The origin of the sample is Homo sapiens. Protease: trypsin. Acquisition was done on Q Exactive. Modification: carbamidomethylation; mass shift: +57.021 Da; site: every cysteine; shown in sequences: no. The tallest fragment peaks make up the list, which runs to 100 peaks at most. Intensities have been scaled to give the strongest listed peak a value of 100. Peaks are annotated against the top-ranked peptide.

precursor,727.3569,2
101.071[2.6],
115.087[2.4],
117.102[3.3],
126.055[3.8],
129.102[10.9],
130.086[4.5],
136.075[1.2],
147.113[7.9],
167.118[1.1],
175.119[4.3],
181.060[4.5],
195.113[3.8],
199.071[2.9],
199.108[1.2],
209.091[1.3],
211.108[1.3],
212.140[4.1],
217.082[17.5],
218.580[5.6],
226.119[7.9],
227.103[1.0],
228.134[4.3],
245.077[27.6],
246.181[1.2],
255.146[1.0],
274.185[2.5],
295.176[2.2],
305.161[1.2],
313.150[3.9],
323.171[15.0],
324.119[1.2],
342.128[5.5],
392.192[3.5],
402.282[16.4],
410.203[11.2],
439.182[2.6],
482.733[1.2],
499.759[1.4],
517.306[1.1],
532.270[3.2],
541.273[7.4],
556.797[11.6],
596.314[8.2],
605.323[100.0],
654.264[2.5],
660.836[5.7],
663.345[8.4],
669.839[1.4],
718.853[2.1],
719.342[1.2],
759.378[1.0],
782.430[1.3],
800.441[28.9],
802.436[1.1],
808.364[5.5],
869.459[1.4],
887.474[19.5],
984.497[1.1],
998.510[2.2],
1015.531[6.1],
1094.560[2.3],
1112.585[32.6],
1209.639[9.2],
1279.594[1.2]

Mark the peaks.
- y1, 147.113
- y2, 246.181
- y3, 402.282
- y4, 517.306
- y6, 800.441
- y7, 887.474
- y8, 1015.531
- y9, 1112.585
- y9++, 556.797
- y10, 1209.639
- y10++, 605.323
- y11++, 669.839
- b2, 245.077
- b3, 342.128
- b4, 439.182
- y1-H2O, 129.102
- y1-NH3, 130.086
- y6-H2O, 782.430
- y7-H2O, 869.459
- y8-NH3, 998.510
- y8-NH3++, 499.759
- y10-H2O++, 596.314
- y11-H2O++, 660.836
- b3-H2O, 324.119
- a2, 217.082
- int. PP-CO, 167.118
- int. PP, 195.113
- int. EP-CO, 199.108
- int. EP-H2O, 209.091
- int. PQ, 226.119
- int. EP, 227.103
- int. PQS, 313.150
- int. PPQ, 323.171
- int. PPQS, 410.203
- immonium Q, 101.071

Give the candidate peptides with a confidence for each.
DEPPQSPWDRVK - 0.99

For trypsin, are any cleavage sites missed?
1, C-terminal to R10.

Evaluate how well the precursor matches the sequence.
Expected m/z 727.3571; deviation -0.3 ppm.